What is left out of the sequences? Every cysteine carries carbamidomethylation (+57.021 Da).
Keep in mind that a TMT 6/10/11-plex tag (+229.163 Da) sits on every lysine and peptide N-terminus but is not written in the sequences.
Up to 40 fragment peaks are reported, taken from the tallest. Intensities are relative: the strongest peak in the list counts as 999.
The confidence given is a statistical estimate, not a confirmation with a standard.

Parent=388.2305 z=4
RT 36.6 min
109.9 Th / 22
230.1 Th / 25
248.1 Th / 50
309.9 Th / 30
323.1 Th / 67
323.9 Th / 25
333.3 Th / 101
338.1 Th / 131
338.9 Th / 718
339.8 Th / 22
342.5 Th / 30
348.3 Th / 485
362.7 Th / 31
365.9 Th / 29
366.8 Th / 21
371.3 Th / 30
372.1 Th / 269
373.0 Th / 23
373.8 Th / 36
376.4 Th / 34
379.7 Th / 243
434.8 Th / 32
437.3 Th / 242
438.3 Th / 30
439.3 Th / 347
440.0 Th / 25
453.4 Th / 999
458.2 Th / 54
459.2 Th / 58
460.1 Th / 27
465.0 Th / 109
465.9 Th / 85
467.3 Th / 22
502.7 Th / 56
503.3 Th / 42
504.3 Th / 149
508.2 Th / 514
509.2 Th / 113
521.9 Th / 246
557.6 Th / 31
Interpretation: KGNFHAVYR 0.99
Molecular formula: C66[13C]8H114N18[15N]2O16; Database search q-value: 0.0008; Source protein: Protein S100-A8 (S100A8, P05109); Observed mass: 1548.893 Da; Termini: one end was not made by the enzyme; Residues whose order the peaks leave open: K1-N3, Y8-R9
Matched peaks: immonium H 109.9 | y2 338.1 | b5+++ 348.3 | b6+++ 372.1 | b3++ 379.7 | y3 437.3 | y3 iso1 438.3 | b4++ 453.4 | y4 508.2 | y4 iso1 509.2 | b5++ 521.9

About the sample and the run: Sample organism: Homo sapiens. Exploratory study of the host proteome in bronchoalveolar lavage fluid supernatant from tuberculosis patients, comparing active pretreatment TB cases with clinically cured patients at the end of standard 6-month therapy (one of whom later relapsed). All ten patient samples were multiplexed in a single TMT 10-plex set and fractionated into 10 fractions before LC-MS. Recorded for this sample: material: bronchoalveolar lavage fluid supernatant; mixed groups: active TB pretreatment and end of treatment in one TMT set; extract: albumin and IgG depleted, C18 StageTip fractionated peptides; fraction: fraction 8. The digest was prepared with trypsin. Mass spectrometer Orbitrap Fusion Lumos, fragmentation CID. Low-resolution MS/MS; allow 0.5 m/z on fragment masses.